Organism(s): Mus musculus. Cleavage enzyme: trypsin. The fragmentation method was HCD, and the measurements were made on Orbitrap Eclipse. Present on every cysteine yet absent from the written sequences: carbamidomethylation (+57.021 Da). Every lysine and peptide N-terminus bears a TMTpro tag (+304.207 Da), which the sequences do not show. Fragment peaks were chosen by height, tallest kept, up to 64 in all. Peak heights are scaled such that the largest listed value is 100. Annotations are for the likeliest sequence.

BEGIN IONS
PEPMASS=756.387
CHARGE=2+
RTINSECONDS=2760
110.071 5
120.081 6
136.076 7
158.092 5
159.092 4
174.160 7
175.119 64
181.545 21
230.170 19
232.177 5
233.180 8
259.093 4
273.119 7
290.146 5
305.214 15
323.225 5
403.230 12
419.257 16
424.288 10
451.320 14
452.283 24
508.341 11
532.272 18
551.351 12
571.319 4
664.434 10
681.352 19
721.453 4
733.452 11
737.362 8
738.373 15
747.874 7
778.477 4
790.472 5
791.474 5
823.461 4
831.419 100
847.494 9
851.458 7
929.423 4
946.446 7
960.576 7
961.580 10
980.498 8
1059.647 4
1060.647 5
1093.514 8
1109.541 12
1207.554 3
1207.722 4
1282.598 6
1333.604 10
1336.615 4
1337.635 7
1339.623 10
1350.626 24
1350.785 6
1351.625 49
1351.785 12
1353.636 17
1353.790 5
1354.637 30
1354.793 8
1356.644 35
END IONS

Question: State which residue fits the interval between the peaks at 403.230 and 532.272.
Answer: The difference is 129.042, which corresponds to glutamate (E), residue mass 129.043.

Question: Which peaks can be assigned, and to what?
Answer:
* 175.119 = y1
* 290.146 = y2
* 403.230 = y3
* 532.272 = y4
* 831.419 = y7
* 946.446 = y8
* 1093.514 = y9
* 419.257 = b1
* 681.352 = b3
* 738.373 = b4
* 851.458 = b5
* 980.498 = b6
* 1109.541 = b7
* 158.092 = y1-NH3
* 273.119 = y2-NH3
* 929.423 = y8-NH3
* 823.461 = a5
* 747.874 = precursor-NH3++
* 259.093 = EE internal
* 120.081 = Imm-F
* 305.214 = cleaved tag

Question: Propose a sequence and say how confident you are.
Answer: NFDGLEEIDR [99%]

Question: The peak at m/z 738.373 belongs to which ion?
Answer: The ion b4 gives the peak at m/z 738.373; it corresponds to the first 4 residues (NFDG), charge 1+.